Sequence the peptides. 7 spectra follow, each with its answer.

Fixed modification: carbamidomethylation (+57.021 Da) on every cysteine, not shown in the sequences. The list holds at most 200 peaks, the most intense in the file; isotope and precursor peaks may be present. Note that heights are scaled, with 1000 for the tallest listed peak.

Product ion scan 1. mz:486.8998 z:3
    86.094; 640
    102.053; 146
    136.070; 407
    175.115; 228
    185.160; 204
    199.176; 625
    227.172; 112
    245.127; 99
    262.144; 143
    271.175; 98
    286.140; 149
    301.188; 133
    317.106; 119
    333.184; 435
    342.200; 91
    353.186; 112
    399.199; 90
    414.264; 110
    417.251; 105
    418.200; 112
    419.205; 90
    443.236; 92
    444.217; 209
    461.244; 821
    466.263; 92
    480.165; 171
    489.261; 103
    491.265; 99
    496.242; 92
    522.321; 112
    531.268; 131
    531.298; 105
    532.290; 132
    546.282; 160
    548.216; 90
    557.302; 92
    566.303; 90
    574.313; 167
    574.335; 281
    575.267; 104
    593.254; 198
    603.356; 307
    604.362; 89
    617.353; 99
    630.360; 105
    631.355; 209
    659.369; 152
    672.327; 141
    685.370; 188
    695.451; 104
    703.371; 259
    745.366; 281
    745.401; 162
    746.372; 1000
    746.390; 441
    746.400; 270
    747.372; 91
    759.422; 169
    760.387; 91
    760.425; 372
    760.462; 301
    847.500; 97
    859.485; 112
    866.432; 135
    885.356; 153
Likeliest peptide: YSNDLYELQASR
Probability: 0.99
PTMs: none
Chemical formula: C63H95N17O23
Order not fixed by the main ion series: Y1-D4, A10-S11
Ion assignments:
imm. L/I 86.094
imm. E 102.053
y1 175.115
y2-NH3 245.127
internal-SND 317.106
y3 333.184
y4-H2O 443.236
y4-NH3 444.217
y4 461.244
b4 480.165
y5-NH3 557.302
y5 574.335
b5 593.254
y6 703.371
y7 866.432
b7 885.356

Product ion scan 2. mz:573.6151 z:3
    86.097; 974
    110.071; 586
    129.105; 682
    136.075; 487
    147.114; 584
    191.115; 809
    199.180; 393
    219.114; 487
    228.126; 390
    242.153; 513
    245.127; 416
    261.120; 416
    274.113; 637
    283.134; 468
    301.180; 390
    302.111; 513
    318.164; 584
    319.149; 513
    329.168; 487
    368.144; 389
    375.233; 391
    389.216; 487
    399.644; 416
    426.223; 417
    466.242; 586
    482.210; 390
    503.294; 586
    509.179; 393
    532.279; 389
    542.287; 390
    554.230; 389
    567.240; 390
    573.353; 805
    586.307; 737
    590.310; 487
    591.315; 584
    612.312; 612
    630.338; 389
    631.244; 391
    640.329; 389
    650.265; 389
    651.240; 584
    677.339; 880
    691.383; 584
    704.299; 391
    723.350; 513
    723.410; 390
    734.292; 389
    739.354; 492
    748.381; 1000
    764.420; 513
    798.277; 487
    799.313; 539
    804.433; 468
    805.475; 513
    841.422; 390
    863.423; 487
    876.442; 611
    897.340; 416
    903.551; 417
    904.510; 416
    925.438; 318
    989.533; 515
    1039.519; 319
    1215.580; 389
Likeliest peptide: DWSNGAVLQASSQLSR
Probability: 0.90
PTMs: none
Chemical formula: C72H115N23O26
Order not fixed by the main ion series: D1-W2, S3-A6, A10-S12, L14-R16
Ion assignments:
imm. L/I 86.097
y2-NH3 245.127
a2 274.113
b2 302.111
y3 375.233
y4 503.294
b6 631.244
y7 748.381
y8 876.442
y9 989.533

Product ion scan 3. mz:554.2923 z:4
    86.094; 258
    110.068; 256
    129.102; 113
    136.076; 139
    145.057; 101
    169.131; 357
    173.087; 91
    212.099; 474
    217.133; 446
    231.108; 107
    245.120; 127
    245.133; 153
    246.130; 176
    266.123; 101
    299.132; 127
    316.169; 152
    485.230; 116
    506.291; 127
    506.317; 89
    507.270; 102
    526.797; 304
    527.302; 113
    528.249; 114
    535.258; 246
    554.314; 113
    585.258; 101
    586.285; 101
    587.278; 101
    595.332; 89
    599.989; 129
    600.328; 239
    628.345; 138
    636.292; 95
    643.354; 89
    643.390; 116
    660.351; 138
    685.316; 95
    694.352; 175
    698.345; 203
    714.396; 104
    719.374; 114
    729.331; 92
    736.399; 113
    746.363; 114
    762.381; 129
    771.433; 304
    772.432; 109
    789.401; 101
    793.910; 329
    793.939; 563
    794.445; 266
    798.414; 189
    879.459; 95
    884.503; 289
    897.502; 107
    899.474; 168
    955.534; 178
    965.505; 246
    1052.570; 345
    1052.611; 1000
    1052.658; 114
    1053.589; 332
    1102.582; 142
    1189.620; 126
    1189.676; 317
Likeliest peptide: LMATPNPSNVHPALGAHFIAR
Probability: 0.99
PTMs: none
Chemical formula: C99H156N30O26S
Order not fixed by the main ion series: L1-M2, P5-N6, P7-V10, A16-H17, F18-R21
Ion assignments:
imm. L/I 86.094
imm. H 110.068
a2 217.133
b2 245.133
internal-GAH 266.123
b3 316.169
y4 506.317
y10 2+ 526.797
y10 2+ isotope 527.302
y11 2+ 595.332
y17 3+ 599.989
y17 3+ isotope 600.328
y6 714.396
y14-H2O 2+ 736.399
y7 771.433
y7 isotope 772.432
y15 2+ 793.939
y15 2+ isotope 794.445
y8 884.503
y17 2+ 899.474
y9 955.534
y10 1052.611
y11 1189.676

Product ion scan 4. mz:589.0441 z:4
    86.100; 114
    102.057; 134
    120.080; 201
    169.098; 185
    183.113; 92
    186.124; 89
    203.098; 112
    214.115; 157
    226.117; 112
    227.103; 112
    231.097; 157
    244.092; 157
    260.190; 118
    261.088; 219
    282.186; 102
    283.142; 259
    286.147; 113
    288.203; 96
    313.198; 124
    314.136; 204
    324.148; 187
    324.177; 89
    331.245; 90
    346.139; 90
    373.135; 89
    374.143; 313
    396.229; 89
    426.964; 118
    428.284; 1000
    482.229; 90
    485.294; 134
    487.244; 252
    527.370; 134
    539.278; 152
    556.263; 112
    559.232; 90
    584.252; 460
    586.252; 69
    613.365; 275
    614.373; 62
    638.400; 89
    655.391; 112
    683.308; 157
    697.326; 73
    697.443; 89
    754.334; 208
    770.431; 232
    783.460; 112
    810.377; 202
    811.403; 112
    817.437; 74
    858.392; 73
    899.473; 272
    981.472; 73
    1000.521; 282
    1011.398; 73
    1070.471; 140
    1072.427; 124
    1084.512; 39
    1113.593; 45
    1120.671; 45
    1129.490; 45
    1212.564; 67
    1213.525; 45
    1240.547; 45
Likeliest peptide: NVCLPPEMEVALTEDQVPALK
Probability: 0.90
PTMs: only the fixed ones
Chemical formula: C102H169N25O34S2
Order not fixed by the main ion series: N1-V2, L4-E7, M8-E9, V10-A11, D15-V17, P18-A19, L20-K21
Ion assignments:
a2 186.124
b2 214.115
y2 260.190
b3 374.143
y4 428.284
internal-PEMEV 586.252
y6-NH3 638.400
y7 770.431
b7 810.377
y8 899.473
y9 1000.521
b9 1070.471
y10 1113.593
a11 1212.564
b11 1240.547

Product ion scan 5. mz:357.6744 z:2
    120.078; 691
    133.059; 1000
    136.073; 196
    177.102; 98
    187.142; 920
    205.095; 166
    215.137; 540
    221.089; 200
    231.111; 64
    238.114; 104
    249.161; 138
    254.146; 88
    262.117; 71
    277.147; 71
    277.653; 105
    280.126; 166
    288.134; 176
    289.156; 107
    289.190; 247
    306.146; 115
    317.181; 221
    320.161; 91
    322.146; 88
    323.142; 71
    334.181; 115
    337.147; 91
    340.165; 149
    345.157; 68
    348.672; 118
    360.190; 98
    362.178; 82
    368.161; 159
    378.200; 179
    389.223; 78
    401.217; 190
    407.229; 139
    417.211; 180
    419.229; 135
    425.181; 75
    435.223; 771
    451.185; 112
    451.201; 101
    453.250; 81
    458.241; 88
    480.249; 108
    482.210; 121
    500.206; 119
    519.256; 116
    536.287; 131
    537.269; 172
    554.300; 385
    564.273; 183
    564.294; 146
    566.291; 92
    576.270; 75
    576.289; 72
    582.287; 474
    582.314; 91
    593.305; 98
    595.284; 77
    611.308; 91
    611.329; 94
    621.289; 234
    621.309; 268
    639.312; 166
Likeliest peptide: TLYGFGG
Probability: 0.98
PTMs: none
Chemical formula: C34H47N7O10
Order not fixed by the main ion series: T1-L2
Ion assignments:
imm. F 120.078
y2 133.059
imm. Y 136.073
internal-GF-CO 177.102
a2 187.142
internal-GF 205.095
b2 215.137
internal-YG 221.089
y3-H2O 262.117
y3 280.126
y4 337.147
parent-H2O 2+ 348.672
b3-H2O 360.190
b3 378.200
b4-H2O 417.211
internal-YGFG 425.181
b4 435.223
y5 500.206
b5-H2O 564.273
b5 582.287
b6-H2O 621.309
b6 639.312

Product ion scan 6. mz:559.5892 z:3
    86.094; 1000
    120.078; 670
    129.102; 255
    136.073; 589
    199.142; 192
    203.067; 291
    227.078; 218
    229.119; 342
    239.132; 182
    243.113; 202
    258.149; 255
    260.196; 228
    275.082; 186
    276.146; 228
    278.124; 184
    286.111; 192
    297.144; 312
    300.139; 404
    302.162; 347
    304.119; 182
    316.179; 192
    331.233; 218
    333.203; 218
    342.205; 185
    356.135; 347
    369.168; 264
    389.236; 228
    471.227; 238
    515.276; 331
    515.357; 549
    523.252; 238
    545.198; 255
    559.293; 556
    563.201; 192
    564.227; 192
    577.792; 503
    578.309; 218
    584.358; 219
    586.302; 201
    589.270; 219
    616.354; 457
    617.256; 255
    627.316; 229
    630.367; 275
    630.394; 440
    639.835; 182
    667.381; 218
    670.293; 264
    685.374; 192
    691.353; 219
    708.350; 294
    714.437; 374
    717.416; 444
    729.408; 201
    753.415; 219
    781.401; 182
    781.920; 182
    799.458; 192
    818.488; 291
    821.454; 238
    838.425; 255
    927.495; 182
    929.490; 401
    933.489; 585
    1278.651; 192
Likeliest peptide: SDGGYTYDTSDLAAIK
Probability: 0.90
PTMs: none
Chemical formula: C72H109N17O29
Order not fixed by the main ion series: S1-D2, G3-Y7, D8-T9, L12-A13, I15-K16
Ion assignments:
imm. L/I 86.094
y1-H2O 129.102
imm. Y 136.073
b2 203.067
y2 260.196
y3 331.233
y5 515.357
y6 630.394
y7 717.416
y9 933.489

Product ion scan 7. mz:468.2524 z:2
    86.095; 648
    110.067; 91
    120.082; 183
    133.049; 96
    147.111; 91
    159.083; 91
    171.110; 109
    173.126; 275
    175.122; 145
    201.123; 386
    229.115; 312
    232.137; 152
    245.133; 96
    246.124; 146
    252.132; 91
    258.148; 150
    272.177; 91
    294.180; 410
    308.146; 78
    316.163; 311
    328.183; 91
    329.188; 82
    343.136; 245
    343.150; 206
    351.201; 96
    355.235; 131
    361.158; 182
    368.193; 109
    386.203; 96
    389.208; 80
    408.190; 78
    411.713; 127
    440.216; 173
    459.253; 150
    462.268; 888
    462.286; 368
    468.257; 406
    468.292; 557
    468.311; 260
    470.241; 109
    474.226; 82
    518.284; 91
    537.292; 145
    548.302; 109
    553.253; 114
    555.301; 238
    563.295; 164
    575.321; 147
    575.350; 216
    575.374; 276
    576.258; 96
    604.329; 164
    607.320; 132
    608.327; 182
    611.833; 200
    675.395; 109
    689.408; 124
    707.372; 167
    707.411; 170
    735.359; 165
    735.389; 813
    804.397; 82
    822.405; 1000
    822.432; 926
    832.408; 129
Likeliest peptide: LSCLPAFK
Probability: 0.99
PTMs: only the fixed ones
Chemical formula: C43H70N10O11S
Order not fixed by the main ion series: P5-A6
Ion assignments:
imm. L/I 86.095
imm. F 120.082
y1 147.111
a2 173.126
b2 201.123
y2 294.180
internal-PAF 316.163
b3-H2O 343.150
b3 361.158
y6 2+ 368.193
y7 2+ 411.713
parent-H2O 2+ 459.253
y4 462.268
y5 575.350
y6 735.389
y7-H2O 804.397
y7 822.405

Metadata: Sample: Homo sapiens. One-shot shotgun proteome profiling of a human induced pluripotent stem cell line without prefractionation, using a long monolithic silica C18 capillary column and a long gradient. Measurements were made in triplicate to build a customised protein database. The digesting enzyme was trypsin. Note that the instrument was TripleTOF 5600.